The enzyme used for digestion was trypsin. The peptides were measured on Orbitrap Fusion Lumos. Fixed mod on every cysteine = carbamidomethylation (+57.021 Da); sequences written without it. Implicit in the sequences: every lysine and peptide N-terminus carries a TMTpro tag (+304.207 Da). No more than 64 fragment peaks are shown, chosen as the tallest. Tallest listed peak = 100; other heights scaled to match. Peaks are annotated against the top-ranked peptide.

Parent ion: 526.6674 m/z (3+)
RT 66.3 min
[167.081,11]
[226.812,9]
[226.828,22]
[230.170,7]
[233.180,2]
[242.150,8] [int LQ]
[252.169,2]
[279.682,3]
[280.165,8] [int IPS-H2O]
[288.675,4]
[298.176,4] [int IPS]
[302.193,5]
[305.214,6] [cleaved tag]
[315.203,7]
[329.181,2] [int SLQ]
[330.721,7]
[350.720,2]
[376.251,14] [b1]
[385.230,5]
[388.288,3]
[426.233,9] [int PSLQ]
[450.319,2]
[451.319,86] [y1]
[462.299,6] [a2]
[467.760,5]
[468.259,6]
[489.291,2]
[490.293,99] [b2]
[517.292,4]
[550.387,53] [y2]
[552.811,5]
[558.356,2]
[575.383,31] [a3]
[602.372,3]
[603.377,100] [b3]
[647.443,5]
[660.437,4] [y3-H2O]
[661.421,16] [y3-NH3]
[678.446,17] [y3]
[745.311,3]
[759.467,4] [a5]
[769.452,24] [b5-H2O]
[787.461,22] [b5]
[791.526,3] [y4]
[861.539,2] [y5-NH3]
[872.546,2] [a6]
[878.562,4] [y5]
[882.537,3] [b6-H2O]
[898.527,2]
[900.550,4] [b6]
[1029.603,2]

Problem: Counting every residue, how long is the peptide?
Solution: 9 residues in total.

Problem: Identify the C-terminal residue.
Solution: K, that is, lysine.

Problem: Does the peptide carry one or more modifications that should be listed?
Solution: No reportable modification.

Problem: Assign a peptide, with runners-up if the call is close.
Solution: ANIPSLQVK (near certain, 99%)

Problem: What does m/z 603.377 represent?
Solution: The ion b3 gives the peak at m/z 603.377; it corresponds to the first 3 residues (ANI), charge 1+.